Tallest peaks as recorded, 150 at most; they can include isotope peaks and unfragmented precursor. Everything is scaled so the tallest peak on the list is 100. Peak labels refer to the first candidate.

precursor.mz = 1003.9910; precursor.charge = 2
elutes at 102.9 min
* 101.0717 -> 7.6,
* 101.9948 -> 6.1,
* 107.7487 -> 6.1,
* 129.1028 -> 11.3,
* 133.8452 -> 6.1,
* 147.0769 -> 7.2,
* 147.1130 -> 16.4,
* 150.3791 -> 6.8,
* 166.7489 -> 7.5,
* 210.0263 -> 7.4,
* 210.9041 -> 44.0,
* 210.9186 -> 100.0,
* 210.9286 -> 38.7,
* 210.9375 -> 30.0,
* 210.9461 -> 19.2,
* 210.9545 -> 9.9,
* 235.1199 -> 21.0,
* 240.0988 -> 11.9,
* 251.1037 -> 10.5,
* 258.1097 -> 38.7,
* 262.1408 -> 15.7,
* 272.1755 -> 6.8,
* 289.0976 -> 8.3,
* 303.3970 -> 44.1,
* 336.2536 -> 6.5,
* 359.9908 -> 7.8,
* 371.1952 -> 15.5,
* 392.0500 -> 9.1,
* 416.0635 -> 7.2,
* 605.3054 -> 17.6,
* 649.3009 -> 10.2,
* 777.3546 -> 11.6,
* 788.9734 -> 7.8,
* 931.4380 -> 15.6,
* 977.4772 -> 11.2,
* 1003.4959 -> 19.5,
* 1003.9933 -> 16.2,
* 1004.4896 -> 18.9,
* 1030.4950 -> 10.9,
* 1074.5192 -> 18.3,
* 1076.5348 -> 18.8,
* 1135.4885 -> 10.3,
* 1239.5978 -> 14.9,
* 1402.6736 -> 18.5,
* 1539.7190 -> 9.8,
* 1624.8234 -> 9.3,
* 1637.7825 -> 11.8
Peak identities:
ion	m/z
y1	147.1130
y2	262.1408
y5	649.3009
y6	777.3546
y8	977.4772
y9	1076.5348
y10	1239.5978
y11	1402.6736
y12	1539.7190
b2	258.1097
b3	371.1952
b5	605.3054
b7	931.4380
b8	1030.4950
y1-H2O	129.1028
b2-H2O	240.0988
precursor++	1003.9933
immonium Q	101.0717
precursor++ M+1	1004.4896
Peptide: [Formyl]-TQLPHYYVTVQC[Carbamidomethyl]QVDK
Estimated probability: 80%
Other candidates: n/a
Neutral mass: 2005.967 Da

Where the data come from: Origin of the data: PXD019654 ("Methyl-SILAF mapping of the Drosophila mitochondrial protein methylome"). Sample: Drosophila melanogaster. The digest was prepared with trypsin. Ions fragmented via HCD.